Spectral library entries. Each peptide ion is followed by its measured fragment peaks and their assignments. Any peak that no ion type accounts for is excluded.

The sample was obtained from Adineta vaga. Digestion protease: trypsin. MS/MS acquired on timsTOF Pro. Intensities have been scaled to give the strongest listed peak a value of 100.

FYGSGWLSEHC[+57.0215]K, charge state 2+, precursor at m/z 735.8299
1160.518=100% "y10", 773.359=88% "y6", 660.278=77% "y5", 1470.647=64% "prec", 283.145=43% "a2", 1323.575=37% "y11", 444.207=30% "y3", 959.449=28% "y7"
311.141=28% "b2", 1017.458=28% "y8 M+1", 307.145=27% "y2", 1016.458=26% "y8", 368.161=24% "b3", 1103.499=20% "y9", 508.740=14% "y8^2+", 573.245=13% "y4"
580.765=13% "y10^2+", 642.274=12% "y5-18", 1142.500=11% "y10-18", 811.372=11% "b7", 267.111=8% "internal EH", 512.211=7% "b5", 755.347=7% "y6-18", 726.822=7% "prec-18^2+"
354.142=7% "internal SEH", 437.183=6% "b4-18", 388.163=6% "internal GSGW", 426.195=5% "y3-18", 698.292=5% "b6", 670.303=5% "a6", 552.253=5% "y9^2+"
Match probability: 99%

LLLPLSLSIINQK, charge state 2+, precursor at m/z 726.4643
1112.668=100% "y10", 902.528=32% "y8", 702.414=21% "y6", 613.382=15% "y11^2+", 1015.615=13% "y9", 502.298=10% "y4", 815.497=9% "y7", 227.175=8% "b2"
389.215=8% "y3", 1225.750=7% "y11", 1094.655=7% "y10-18", 340.263=5% "b3", 298.177=4% "internal PLS", 498.291=4% "internal PLSLS", 837.541=3% "b8", 611.378=3% "internal PLSLSI"
1095.640=3% "y10-17", 324.227=3% "internal LLP", 685.382=2% "y6-17", 411.260=2% "internal LPLS", 437.316=2% "b4", 798.472=2% "y7-17", 619.413=2% "b6-18", 199.178=1% "a2"
372.191=1% "y3-17", 819.536=1% "b8-18", 485.272=1% "y4-17"
Match probability: 99%